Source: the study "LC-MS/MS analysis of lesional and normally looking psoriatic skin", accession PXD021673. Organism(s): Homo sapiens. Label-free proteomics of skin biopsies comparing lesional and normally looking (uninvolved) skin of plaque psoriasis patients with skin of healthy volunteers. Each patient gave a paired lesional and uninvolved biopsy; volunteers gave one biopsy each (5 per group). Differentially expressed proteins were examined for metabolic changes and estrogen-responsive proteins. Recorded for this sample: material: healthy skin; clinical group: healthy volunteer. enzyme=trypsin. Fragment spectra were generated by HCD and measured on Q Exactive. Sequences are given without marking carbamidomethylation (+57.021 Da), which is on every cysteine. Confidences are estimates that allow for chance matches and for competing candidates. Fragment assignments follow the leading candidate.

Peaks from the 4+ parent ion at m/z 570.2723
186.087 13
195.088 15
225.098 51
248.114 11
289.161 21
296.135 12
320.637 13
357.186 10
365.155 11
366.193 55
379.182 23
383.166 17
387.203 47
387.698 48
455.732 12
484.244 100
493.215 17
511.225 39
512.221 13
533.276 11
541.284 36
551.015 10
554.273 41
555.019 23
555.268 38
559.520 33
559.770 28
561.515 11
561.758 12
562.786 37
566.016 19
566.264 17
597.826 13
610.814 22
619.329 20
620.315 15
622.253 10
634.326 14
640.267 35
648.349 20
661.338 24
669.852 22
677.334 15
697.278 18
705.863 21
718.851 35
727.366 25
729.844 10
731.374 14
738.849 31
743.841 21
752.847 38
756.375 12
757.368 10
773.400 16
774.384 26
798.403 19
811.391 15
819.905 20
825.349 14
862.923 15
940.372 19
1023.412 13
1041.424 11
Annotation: y3 = 289.161 | y5 = 533.276 | y6 = 620.315 | y7 = 677.334 | y8 = 774.384 | y8(2+) = 387.698 | y11(2+) = 562.786 | y12(2+) = 619.329 | y13(2+) = 669.852 | y14(2+) = 727.366 | y16(2+) = 819.905 | b2 = 225.098 | b3 = 296.135 | b4 = 383.166 | b5 = 511.225 | b6 = 640.267 | b6(2+) = 320.637 | b8 = 825.349 | b9 = 940.372 | b10 = 1041.424 | b14(2+) = 752.847 | y8-H2O = 756.375 | y8-NH3(2+) = 379.182 | y11-NH3(2+) = 554.273 | y12-NH3(2+) = 610.814 | y13-NH3(2+) = 661.338 | y14-NH3(2+) = 718.851 | y16-NH3(2+) = 811.391 | b4-H2O = 365.155 | b5-H2O = 493.215 | b6-H2O = 622.253 | b10-H2O = 1023.412 | b14-H2O(2+) = 743.841 | parent-NH3(4+) = 566.016 | GQ internal = 186.087 | GH internal = 195.088 | parent-NH3(4+) isotope = 566.264
Candidates: {"HSASQEGQDTIRGHPGSSR(cit)GGR": 0.80, "HSASQEGQDTIR(cit)GHPGSSRGGR": 0.05}
From protein: Filaggrin (FLG, P20930)
Measured neutral mass: 2277.060 Da